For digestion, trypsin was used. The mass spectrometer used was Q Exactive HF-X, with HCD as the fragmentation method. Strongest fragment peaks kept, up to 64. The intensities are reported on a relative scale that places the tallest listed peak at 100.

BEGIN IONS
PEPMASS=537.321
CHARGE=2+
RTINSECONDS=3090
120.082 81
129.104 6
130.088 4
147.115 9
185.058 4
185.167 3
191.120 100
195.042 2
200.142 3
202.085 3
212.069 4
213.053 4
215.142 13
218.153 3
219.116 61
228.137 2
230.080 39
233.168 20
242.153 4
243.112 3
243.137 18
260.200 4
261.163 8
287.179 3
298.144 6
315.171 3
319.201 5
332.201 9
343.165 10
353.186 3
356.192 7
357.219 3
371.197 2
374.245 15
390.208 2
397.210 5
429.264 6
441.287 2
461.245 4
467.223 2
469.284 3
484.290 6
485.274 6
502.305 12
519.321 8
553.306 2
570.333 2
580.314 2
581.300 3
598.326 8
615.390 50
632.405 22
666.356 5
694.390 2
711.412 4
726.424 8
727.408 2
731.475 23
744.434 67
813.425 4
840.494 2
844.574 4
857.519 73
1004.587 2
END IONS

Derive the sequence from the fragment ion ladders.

Precursor: m/z 537.321; charge: 2+; neutral mass: 1072.627 Da.

The y series goes from the C-terminus, and its starting value is water plus a proton (19.018):
y1 147.115: +128.097 = K
y2 218.153: +71.038 = A
y3 319.201: +101.048 = T
y5 519.321: +200.120 = a gap that may be L/I + S, or T + V (this step gives no order)
y6 632.405: +113.084 = L/I
y7 731.475: +99.070 = V
Remainder from the last y ion to MH+: 342.16 = a stretch of undetermined residues

From the N-terminus, the b series, with one proton (1.007) as its origin:
b2 230.080: +229.073 = a gap that may be D + N (this step gives no order)
b3 343.165: +113.085 = L/I

These singly charged ions give only part of the sequence: <gap 229.073>LVL<gap 200.120>TAK. Any L could be I.

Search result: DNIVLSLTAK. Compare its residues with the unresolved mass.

DN accounts for the 229.073 gap (calc. 229.070).
SL accounts for the 200.120 gap (calc. 200.116).
The peptide's calculated mass is 1072.613 Da.

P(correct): 0.99
Peak identities: [(147.115, "y1"), (218.153, "y2"), (319.201, "y3"), (519.321, "y5"), (632.405, "y6"), (731.475, "y7"), (230.080, "b2"), (343.165, "b3"), (129.104, "y1-H2O"), (130.088, "y1-NH3"), (200.142, "y2-H2O"), (212.069, "b2-H2O"), (213.053, "b2-NH3"), (202.085, "a2"), (315.171, "a3")]
Further peaks fit a co-eluting peptide: AFLELQNIK, charge 2, m/z 538.32; its peaks: b2 219.116, y2 260.200, b3 332.201, y3 374.245, b4 461.245, y4 502.305, y5 615.390, y6 744.434, y7 857.519, y8 1004.587